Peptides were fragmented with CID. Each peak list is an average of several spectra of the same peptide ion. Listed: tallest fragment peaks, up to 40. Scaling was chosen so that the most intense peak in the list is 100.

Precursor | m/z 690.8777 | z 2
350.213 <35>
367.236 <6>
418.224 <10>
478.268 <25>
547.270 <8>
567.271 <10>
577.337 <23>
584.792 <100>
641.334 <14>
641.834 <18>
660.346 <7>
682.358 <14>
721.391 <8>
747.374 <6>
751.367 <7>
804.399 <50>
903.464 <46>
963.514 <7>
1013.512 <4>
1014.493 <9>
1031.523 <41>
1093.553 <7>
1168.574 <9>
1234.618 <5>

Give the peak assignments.
350.213 is b3, 418.224 is y4, 478.268 is b4, 547.270 is y5, 577.337 is b5, 584.792 is y11 2+, 641.334 is y12 2+, 641.834 is y12 2+ isotope, 660.346 is y6, 682.358 is p-NH3 2+, 721.391 is b7, 747.374 is y7, 804.399 is y8, 903.464 is y9, 963.514 is b9, 1013.512 is y10-H2O, 1014.493 is y10-NH3, 1031.523 is y10, 1168.574 is y11, 1234.618 is b12

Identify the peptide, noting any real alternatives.
VLHQVGSLEEAAK
Assignment confidence: 99%

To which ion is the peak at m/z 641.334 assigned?
The ion y12 2+ gives the peak at m/z 641.334; it corresponds to the last 12 residues (LHQVGSLEEAAK), charge 2+.

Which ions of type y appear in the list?
y4, y5, y6, y7, y8, y9, y10, y11 and y12.

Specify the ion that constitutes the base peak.
What appears at m/z 584.792 is y11 2+, namely the last 11 residues (HQVGSLEEAAK), charge 2+.

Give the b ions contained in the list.
b3, b4, b5, b7, b9 and b12.